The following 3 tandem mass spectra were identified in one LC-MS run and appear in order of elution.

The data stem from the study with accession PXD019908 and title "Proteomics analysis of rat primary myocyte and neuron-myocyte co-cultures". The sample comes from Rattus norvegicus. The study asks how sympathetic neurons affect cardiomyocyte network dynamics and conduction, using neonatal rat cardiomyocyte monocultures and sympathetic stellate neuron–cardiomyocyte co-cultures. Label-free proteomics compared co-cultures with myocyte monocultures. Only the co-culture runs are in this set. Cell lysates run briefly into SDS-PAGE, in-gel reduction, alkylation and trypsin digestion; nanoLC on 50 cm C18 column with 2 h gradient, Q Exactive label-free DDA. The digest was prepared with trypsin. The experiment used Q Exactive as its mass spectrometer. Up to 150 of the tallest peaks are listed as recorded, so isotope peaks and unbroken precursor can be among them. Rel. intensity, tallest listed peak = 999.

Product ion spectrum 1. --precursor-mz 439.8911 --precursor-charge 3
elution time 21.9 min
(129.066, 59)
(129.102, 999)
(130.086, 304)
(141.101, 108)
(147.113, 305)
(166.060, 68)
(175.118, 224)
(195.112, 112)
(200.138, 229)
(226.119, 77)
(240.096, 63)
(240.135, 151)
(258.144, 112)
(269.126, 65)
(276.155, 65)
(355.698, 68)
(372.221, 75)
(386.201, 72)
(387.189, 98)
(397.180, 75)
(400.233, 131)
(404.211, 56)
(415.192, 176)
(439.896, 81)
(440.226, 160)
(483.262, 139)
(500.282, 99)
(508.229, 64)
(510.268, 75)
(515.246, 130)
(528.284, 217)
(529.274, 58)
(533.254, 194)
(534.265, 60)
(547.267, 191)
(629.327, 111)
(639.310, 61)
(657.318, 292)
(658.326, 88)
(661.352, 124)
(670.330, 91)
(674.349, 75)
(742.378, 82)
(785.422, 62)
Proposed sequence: ERELEKEQEK
Certainty: very strong, 99%
Modified residues: none
Intensity explained: 62%
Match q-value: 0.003
Residues the ladder does not order: E1-E3
Fragment assignments:
- 129.102: y1-H2O
- 147.113: y1
- 130.086: y1-NH3
- 657.318: b5
- 528.284: b4
- 533.254: y4
- 415.192: b3
- 515.246: y4-H2O
- 661.352: y5
- 258.144: y2-H2O
- 629.327: a5
- 500.282: a4
- 387.189: y3-NH3
- 658.326: b5 isotope
- 510.268: b4-H2O
- 397.180: b3-H2O
- 386.201: y3-H2O
- 276.155: y2
- 269.126: b2-NH3
- 785.422: b6
- 639.310: b5-H2O
- 404.211: y3

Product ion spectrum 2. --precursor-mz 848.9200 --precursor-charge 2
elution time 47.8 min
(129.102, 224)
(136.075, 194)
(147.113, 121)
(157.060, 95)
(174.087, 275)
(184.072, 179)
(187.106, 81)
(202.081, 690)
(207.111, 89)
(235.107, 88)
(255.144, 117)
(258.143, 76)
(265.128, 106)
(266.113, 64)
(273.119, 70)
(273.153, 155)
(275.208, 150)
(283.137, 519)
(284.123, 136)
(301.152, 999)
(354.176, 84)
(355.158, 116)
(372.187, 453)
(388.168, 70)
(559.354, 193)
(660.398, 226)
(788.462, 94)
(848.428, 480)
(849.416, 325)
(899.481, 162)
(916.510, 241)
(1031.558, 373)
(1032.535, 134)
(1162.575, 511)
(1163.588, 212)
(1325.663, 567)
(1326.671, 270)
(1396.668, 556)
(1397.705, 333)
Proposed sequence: NSVAYMDQQTGNLKK
Certainty: very strong, 99%
Modified residues: none
Intensity explained: 82%
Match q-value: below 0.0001
Residues the ladder does not order: N1-S2, G11-L13
Fragment assignments:
- 301.152: b3
- 202.081: b2
- 1325.663: y11
- 1396.668: y12
- 283.137: b3-H2O
- 1162.575: y10
- 372.187: b4
- 1031.558: y9
- 174.087: a2
- 1326.671: y11 isotope
- 916.510: y8
- 660.398: y6
- 129.102: y1-H2O
- 1163.588: y10 isotope
- 136.075: imm. Y
- 559.354: y5
- 184.072: b2-H2O
- 899.481: y8-NH3
- 273.153: a3
- 275.208: y2
- 284.123: b3-NH3
- 147.113: y1
- 355.158: b4-NH3
- 788.462: y7
- 207.111: internal AY-CO
- 235.107: internal AY
- 354.176: b4-H2O
- 187.106: internal SV
- 258.143: internal SVA
- 273.119: internal TGN

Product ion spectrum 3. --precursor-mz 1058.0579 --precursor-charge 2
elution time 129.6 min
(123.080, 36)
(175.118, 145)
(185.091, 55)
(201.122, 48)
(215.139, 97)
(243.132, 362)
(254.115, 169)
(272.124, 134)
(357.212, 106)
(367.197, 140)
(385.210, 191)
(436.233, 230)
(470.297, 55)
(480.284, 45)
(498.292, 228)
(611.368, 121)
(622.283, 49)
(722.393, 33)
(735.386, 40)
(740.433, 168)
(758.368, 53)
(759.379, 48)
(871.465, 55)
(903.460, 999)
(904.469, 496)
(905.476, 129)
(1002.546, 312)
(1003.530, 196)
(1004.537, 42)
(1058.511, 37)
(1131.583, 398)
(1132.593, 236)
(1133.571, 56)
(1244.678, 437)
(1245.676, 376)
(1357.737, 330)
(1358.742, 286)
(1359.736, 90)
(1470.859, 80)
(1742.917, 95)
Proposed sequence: LEMPSSLLLEVPALADFNR
Certainty: very strong, 99%
Modified residues: none
Intensity explained: 84%
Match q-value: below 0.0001
Residues the ladder does not order: L1-E2, M3-S6, P12-A13, A15-D16, F17-N18
Fragment assignments:
- 903.460: y8
- 904.469: y8 isotope
- 1244.678: y11
- 1131.583: y10
- 1245.676: y11 isotope
- 243.132: b2
- 1357.737: y12
- 1002.546: y9
- 1358.742: y12 isotope
- 1132.593: y10 isotope
- 436.233: y3
- 498.292: internal PSSLL
- 385.210: internal PSSL
- 254.115: internal PSS-H2O
- 175.118: y1
- 272.124: internal PSS
- 905.476: y8 2nd isotope
- 215.139: a2
- 1359.736: y12 2nd isotope
- 1470.859: y13
- 185.091: internal PS
- 871.465: b8
- 758.368: b7
- 622.283: y5
- 201.122: internal SL
- 735.386: y6